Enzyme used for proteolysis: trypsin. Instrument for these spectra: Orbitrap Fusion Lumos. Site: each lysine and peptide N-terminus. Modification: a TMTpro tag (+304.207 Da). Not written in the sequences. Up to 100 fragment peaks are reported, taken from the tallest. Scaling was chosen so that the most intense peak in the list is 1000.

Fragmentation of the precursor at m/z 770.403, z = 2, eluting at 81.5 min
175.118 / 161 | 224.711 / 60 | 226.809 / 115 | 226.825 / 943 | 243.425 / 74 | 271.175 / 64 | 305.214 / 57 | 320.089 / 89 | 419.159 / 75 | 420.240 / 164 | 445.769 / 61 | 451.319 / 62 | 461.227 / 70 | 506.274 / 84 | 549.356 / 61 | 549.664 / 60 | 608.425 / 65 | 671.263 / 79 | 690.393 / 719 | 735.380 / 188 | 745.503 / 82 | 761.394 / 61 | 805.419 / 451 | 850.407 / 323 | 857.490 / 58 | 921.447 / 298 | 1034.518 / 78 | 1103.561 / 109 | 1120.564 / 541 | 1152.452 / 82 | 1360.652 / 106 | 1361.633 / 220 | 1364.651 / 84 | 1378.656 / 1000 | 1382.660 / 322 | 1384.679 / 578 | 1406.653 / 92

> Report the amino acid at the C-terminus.
It is arginine (R).

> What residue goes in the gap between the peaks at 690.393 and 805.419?
It works out to 115.026, which fits aspartate (D) (residue mass 115.027).

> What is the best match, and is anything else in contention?
#1 DSLDDAISMLR [0.99]

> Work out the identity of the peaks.
y1 (175.118), y2-NH3 (271.175), intact tag (305.214), b1 (420.240), y4 (506.274), y6 (690.393), b4 (735.380), parent-H2O++ (761.394), y7 (805.419), b5 (850.407), b6 (921.447), y10 (1120.564)

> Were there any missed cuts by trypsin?
No.

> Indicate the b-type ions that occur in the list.
b1, b4, b5 and b6.